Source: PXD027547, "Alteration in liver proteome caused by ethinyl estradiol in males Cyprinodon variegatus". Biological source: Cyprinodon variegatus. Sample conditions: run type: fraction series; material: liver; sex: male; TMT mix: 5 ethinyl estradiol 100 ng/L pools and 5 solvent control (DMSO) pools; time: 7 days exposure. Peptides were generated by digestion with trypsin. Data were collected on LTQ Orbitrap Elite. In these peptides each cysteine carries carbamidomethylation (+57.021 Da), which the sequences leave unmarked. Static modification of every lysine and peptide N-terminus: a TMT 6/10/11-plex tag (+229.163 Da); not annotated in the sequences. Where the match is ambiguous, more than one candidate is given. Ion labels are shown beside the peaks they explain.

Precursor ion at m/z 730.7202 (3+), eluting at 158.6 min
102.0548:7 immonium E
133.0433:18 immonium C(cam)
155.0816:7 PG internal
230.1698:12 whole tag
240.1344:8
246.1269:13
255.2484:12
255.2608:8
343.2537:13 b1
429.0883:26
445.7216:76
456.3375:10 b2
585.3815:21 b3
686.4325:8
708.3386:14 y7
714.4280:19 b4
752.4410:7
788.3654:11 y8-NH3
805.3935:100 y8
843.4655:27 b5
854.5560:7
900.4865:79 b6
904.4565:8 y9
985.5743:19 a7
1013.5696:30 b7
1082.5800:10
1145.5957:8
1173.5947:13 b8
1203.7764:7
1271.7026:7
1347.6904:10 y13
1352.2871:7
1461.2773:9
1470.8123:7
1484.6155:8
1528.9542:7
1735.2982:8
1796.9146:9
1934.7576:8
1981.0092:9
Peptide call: LLEEEGICLVPGSGFGQR - 99%
PTMs: only the fixed ones
Formula: C93[13C]4H157N24[15N]O30S
Calculated monoisotopic mass: 2189.1353 Da
Precursor error: +1.6 ppm
Explained intensity: 61%
Backbone bonds with an ion: 11 of 17
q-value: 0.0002
Protein: alanine transaminase (A0A3Q2CKY3)
Residues: 944-961
Taxon: Cyprinodon variegatus
Neutral mass: 2189.139 Da